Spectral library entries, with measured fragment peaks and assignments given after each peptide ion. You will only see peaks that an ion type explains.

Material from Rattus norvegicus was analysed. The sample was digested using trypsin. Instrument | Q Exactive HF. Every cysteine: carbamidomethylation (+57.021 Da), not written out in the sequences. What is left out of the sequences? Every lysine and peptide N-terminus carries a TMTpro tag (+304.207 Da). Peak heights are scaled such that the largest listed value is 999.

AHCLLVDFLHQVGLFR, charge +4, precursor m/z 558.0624
{110.071, 999} = H immonium
{120.081, 441} = F immonium
{175.119, 132} = y1
{199.181, 52} = internal-LL-CO
{227.175, 50} = internal-LL
{246.127, 124} = internal-CL-CO
{266.125, 77} = internal-HQ
{274.122, 58} = internal-CL
{305.161, 56} = y2-NH3
{305.215, 98} = whole tag
{322.187, 40} = y2
{328.187, 78} = internal-LVD
{348.257, 173} = a1
{376.252, 439} = b1
{387.207, 37} = internal-CLL
{485.315, 75} = a2
{492.293, 284} = y4
{513.311, 570} = b2
{591.361, 370} = y5
{616.333, 61} = y10 2+
{645.346, 359} = a3
{673.341, 590} = b3
{702.393, 84} = y6-NH3
{719.421, 542} = y6
{758.431, 136} = a4
{786.425, 402} = b4
{839.450, 62} = y7-NH3
{856.479, 746} = y7
{871.512, 53} = a5
{899.509, 266} = b5
{969.563, 129} = y8
{998.578, 80} = b6
{1113.604, 645} = b7
{1116.633, 95} = y9
{1231.660, 191} = y10
{1260.674, 77} = b8
{1330.726, 178} = y11
{1443.813, 117} = y12
{1556.894, 41} = y13
Assignment confidence: 0.99